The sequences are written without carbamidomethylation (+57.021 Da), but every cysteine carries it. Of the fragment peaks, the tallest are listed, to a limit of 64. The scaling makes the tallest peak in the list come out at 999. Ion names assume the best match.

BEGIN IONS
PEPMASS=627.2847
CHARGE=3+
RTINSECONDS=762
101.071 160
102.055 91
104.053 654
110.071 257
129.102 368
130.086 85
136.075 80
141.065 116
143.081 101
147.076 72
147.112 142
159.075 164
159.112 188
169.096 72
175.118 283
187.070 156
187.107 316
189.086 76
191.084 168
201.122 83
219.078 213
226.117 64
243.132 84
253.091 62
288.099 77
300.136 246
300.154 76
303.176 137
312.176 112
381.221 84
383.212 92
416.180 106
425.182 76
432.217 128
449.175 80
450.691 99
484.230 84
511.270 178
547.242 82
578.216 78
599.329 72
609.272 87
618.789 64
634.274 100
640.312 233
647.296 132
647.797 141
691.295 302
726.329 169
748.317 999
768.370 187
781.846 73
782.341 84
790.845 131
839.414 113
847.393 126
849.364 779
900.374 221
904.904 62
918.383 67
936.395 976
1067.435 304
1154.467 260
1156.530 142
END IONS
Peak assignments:
  175.118 y1
  312.176 y2
  383.212 y3
  511.270 y4
  640.312 y5
  768.370 y6
  839.414 y7
  1156.530 y10
  647.296 y11^2
  726.329 y13^2
  790.845 y14^2
  847.393 y15^2
  904.904 y16^2
  187.070 b2
  300.154 b3
  781.846 y14-H2O^2
  782.341 y14-NH3^2
  159.075 a2
  101.071 immonium Q
  102.055 immonium E
  110.071 immonium H
  647.797 y11^2+i
Match: ADLESAHDTTAQEQAHR - 99%
Calculated monoisotopic mass: 1878.8456 Da
Error: -7.1 ppm
Matched intensity: 27%
From protein: Trichohyalin-like (LOC116293435, A0A6P8HLV7)
Protein positions: 2232-2248
Order not fixed by the main ion series: S5-A6, D8-T10

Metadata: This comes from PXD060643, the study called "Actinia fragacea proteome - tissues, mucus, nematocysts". Sample organism: Actinia fragacea. The sample: extract: SDT buffer protein extract, trypsin digest. The protease used was trypsin. MS instrument: Q Exactive HF | fragmentation: HCD.